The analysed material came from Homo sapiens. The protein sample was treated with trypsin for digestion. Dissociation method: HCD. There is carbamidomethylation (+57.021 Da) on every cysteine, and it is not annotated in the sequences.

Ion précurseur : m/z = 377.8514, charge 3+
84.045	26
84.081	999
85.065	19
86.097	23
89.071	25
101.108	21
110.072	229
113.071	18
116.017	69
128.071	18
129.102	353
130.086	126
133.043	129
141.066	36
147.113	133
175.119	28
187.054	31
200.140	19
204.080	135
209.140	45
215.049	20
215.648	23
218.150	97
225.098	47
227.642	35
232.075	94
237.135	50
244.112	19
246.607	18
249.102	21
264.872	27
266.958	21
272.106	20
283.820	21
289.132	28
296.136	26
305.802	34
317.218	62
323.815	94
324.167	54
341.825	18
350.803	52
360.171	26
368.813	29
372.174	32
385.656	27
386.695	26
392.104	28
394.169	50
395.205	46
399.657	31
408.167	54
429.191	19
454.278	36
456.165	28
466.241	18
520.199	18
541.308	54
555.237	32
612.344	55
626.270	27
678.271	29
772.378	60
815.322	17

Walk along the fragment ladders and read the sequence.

Precursor at m/z 377.8514 and 3+, hence neutral mass 1130.532 Da.

y ladder as read from the C-terminus, with water plus a proton (19.018) as the base:
y1 147.113: +128.095 = K
y2 218.150: +71.037 = A
y3 317.218: +99.068 = V
y4 454.278: +137.060 = H
y5 541.308: +87.030 = S
y6 612.344: +71.036 = A
y7 772.378: +160.034 = C(+57.02)
Delta (MH+ - last y): 359.16 = an open gap

b series, N-terminal end first, starting from the mass of a proton (1.007):
b2 289.132: +288.125 = a gap that could be C(+57.02) + K
b3 360.171: +71.039 = A
b4 520.199: +160.028 = C(+57.02)
b6 678.271: +158.072 = a gap that could be A + S, or G + T
b7 815.322: +137.051 = H
Gap from the last b ion to MH+ - H2O: 298.21 = an open gap

Putting the steps together: [288.125]ACASHVAK. This is not a full sequence.

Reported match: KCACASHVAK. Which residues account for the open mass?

KC[+57.0215] accounts for the 288.125 gap (calc. 288.126).
Its calculated mass is 1130.532 Da, and the precursor gives 1130.532.

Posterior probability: 0.99
Ions assigned: 84.081 = Imm-K-NH3, 101.108 = a1, 110.072 = Imm-H, 129.102 = y1-H2O, 130.086 = y1-NH3, 133.043 = Imm-C(cam), 147.113 = y1, 200.140 = y2-H2O, 218.150 = y2, 227.642 = y4^2, 272.106 = b2-NH3, 289.132 = b2, 296.136 = int. ASH, 317.218 = y3, 324.167 = int. SHV, 360.171 = b3, 372.174 = parent-NH3^3, 386.695 = y7^2, 392.104 = int. CAC, 395.205 = int. ASHV, 399.657 = b7-NH3^2, 408.167 = b7^2, 454.278 = y4, 456.165 = int. CASH, 520.199 = b4, 541.308 = y5, 612.344 = y6, 678.271 = b6, 772.378 = y7, 815.322 = b7